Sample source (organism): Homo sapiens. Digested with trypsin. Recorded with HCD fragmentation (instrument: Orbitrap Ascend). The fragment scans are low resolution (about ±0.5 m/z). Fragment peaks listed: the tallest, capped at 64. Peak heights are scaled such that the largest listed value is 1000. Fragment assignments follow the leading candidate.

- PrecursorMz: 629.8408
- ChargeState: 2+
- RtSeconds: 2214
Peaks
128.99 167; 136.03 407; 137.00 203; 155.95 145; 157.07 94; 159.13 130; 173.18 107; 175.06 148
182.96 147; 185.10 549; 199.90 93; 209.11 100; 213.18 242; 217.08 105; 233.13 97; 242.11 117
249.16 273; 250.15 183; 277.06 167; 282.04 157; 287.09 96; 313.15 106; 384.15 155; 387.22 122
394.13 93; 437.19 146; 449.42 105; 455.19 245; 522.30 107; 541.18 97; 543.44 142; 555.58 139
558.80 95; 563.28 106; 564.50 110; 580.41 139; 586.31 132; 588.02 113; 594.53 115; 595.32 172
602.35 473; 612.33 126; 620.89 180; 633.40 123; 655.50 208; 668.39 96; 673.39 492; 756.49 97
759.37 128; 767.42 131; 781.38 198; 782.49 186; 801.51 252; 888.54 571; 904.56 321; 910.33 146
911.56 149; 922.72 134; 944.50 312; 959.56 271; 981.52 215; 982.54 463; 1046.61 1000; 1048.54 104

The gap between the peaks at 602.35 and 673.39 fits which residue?
Delta = 71.04; match: alanine (A) (residue mass 71.04).

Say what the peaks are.
185.10 y1, 313.15 y2, 384.15 y3, 455.19 y4, 602.35 y5, 673.39 y6, 801.51 y7, 888.54 y8, 959.56 y9, 1046.61 y10, 580.41 y11++, 213.18 b2, 586.31 b6, 620.89 precursor-H2O++

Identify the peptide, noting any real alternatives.
VLSASQAFAAQR[+10.0083]
Estimated probability: 0.99
Close rivals: none

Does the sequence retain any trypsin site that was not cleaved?
No.

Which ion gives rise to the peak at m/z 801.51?
The peak at m/z 801.51 is assigned to y7, which represents the last 7 residues (QAFAAQR), charge 1+.

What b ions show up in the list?
b2 and b6.

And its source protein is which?
1-acyl-sn-glycerol-3-phosphate acyltransferase epsilon (AGPAT5, Q9NUQ2), residues 184 to 195.